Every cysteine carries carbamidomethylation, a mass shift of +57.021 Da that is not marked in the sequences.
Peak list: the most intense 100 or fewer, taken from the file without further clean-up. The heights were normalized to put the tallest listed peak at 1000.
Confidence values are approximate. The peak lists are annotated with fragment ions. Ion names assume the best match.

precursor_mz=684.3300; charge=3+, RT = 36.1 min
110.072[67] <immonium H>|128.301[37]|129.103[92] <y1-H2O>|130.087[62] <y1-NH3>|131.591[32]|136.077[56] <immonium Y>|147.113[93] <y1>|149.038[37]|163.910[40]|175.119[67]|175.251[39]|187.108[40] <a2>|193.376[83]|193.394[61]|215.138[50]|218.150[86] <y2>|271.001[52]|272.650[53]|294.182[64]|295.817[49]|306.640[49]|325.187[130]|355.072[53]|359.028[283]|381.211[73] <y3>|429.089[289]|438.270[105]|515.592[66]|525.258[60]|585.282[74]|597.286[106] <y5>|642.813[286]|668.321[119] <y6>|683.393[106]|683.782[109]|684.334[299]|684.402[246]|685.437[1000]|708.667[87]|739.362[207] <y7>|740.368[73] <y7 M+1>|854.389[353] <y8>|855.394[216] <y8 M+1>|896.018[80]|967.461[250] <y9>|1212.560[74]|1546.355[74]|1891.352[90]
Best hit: VDQSLHTNTSLDAASEYAK as its M+1 isotope
Probability: 0.90
PTMs: none
Elemental formula: C86H136N24O34
Monoisotopic mass: 2048.9651 Da
Bond coverage: 8 of 18
Protein: Neurolysin, mitochondrial (NLN, Q9BYT8)
Neutral mass: 2049.968 Da (M+1 peak)
Residues the ladder does not order: V1-S10, S15-E16

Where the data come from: Taxon: Homo sapiens. Cleavage enzyme: trypsin. How were the ions fragmented? By HCD.